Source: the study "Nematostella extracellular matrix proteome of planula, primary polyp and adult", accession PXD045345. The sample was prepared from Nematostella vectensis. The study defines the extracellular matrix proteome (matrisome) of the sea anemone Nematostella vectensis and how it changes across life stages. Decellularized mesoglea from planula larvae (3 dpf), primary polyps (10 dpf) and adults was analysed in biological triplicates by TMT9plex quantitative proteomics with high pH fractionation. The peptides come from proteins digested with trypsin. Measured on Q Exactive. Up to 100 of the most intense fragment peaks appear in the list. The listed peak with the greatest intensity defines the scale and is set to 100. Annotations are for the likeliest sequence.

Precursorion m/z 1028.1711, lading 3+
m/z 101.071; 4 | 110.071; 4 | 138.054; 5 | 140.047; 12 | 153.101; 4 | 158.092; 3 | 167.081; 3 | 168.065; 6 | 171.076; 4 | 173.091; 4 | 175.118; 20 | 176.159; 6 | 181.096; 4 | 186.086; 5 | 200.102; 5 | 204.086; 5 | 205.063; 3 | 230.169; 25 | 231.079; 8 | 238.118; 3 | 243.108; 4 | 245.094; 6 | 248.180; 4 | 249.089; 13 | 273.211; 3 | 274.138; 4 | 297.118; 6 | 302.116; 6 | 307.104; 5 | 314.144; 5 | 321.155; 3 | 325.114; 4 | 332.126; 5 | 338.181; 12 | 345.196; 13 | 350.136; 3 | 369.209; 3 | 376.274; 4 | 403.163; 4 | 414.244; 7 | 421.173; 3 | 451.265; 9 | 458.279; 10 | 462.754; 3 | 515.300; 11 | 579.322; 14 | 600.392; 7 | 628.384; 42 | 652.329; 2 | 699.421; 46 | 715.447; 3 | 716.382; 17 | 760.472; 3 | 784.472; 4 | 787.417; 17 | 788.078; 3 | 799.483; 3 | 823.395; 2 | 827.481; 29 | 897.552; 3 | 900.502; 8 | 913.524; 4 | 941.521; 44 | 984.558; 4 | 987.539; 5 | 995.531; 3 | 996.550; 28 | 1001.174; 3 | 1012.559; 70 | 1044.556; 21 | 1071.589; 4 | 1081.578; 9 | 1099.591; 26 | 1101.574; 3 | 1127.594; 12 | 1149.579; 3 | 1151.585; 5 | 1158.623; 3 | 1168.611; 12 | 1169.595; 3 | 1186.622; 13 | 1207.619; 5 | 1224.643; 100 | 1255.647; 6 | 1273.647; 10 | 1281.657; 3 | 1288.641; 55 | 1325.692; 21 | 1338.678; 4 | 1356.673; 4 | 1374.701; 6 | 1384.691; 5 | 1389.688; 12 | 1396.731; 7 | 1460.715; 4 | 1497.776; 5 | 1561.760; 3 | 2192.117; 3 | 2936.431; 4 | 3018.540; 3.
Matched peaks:
* 175.118 = y1 +R
* 338.181 = y2 +Y
* 451.265 = y3 +I
* 579.322 = y4 +Q
* 716.382 = y5 +H
* 787.417 = y6 +A
* 900.502 = y7 +L
* 987.539 = y8 +S
* 1044.556 = y9 +G
* 1288.641 = y11 +PM(ox)
* 1389.688 = y12 +T
* 1460.715 = y13 +A
* 1561.760 = y14 +T
* 345.196 = b1 +(tmt)-D
* 458.279 = b2 +L
* 515.300 = b3 +G
* 628.384 = b4 +L
* 699.421 = b5 +A
* 827.481 = b6 +Q
* 941.521 = b7 +N
* 1012.559 = b8 +A
* 1099.591 = b9 +S
* 1186.622 = b10 +S
* 1273.647 = b11 +S
* 1374.701 = b12 +T
* 158.092 = y1-NH3
* 321.155 = y2-NH3
* 1127.594 = y10-CH4SO
* 1224.643 = y11-CH4SO
* 1325.692 = y12-CH4SO
* 1396.731 = y13-CH4SO
* 1497.776 = y14-CH4SO
* 995.531 = b8-NH3
* 1081.578 = b9-H2O
* 1168.611 = b10-H2O
* 1169.595 = b10-NH3
* 1255.647 = b11-H2O
* 600.392 = a4
* 799.483 = a6
* 913.524 = a7
* 984.558 = a8
* 1071.589 = a9
* 1158.623 = a10
* 173.091 = internal TA
* 186.086 = internal NA
* 200.102 = internal AQ
* 205.063 = internal M(ox)G
* 231.079 = internal TM(ox)-H2O
* 243.108 = internal QN
* 245.094 = internal PM(ox)
* 249.089 = internal TM(ox)
* 274.138 = internal TAT
* 302.116 = internal PM(ox)G
* 314.144 = internal AQN
* 332.126 = internal TM(ox)T-H2O
* 350.136 = internal TM(ox)T
* 403.163 = internal TPM(ox)G
* 421.173 = internal TM(ox)TA
* 101.071 = immonium Q
* 110.071 = immonium H
* 230.169 = whole tag
Putative peptide: (tmt)-DLGLAQNASSSTM(ox)TATPM(ox)GSLAHQIYR [0.99]
Molecular formula: C126[13C]4H213N36[15N]O45S2 | Calculated mass: 3081.5062 Da | Mass error: -4.8 ppm | Matched intensity: 82% | Source protein: 3-hydroxyisobutyrate dehydrogenase (NEMVEDRAFT_v1g178116, A7RHX8) | Position in protein: 278-304 | Order not fixed by the main ion series: P17-M18